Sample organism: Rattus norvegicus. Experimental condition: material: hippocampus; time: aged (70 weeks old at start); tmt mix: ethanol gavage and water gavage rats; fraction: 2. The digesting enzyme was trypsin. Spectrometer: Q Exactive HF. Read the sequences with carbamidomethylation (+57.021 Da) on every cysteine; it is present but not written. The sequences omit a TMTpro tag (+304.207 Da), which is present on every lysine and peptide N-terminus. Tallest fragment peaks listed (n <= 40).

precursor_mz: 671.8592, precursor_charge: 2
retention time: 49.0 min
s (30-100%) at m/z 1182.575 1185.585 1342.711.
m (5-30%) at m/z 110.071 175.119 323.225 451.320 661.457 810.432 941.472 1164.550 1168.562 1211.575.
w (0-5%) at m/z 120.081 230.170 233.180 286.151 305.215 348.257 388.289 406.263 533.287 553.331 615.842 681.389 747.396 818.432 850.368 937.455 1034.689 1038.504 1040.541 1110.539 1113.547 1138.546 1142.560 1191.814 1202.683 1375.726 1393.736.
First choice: TFQEMVQR
Confidence: high
Formula: C52[13C]7H96N14[15N]2O17S | Theoretical neutral mass: 1341.7036 Da | Precursor mass error: +0.2 ppm | Intensity explained: 40% | Cleavages seen: 7 of 7 | Protein: Anaphase-promoting complex subunit 2 (Anapc2, F7EWF8) | Protein positions: 182-189
Fragment ions: precursor at 1342.711; b4 at 810.432; y1 at 175.119; b5 at 941.472; y4 at 533.287; b6 at 1040.541; y7 at 937.455; whole tag at 305.215; b3 at 681.389; imm F at 120.081; b1 at 406.263; y2-NH3 at 286.151; b2 at 553.331